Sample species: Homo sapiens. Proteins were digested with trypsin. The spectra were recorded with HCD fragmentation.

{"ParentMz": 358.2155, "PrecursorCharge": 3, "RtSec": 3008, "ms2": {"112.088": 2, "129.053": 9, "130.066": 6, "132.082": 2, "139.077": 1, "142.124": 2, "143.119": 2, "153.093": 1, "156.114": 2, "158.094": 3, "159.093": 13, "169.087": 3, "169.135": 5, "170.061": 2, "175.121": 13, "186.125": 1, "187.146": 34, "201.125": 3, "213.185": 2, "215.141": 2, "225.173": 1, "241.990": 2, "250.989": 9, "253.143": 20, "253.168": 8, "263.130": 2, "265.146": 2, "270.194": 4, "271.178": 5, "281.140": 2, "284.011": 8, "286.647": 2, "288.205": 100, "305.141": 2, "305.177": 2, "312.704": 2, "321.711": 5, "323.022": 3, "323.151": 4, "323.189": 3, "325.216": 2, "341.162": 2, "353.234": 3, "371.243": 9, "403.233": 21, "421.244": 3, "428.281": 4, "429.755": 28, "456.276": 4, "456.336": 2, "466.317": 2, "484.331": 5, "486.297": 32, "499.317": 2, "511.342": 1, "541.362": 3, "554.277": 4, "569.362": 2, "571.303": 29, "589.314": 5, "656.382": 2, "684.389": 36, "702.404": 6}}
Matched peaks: 175.121 is y1, 288.205 is y2, 403.233 is y3, 589.314 is y4, 702.404 is y5, 429.755 is y6(2+), 486.297 is y7(2+), 215.141 is b2, 371.243 is b3, 186.125 is b3(2+), 484.331 is b4, 158.094 is y1-17, 270.194 is y2-18, 271.178 is y2-17, 571.303 is y4-18, 286.647 is y4-17(2+), 684.389 is y5-18, 421.244 is y6-17(2+), 353.234 is b3-18, 466.317 is b4-18, 187.146 is a2, 456.336 is a4, 456.276 is int(RLW), 569.362 is int(IRLW), 112.088 is imm R-17, 159.093 is imm W
Peptide call: TIRLWDLR
Probability: 99%
Theoretical neutral mass: 1071.6189 Da; Bond coverage: 7 of 7; Protein match: WD repeat-containing protein 82 (WDR82, Q6UXN9); Precursor neutral mass: 1071.625 Da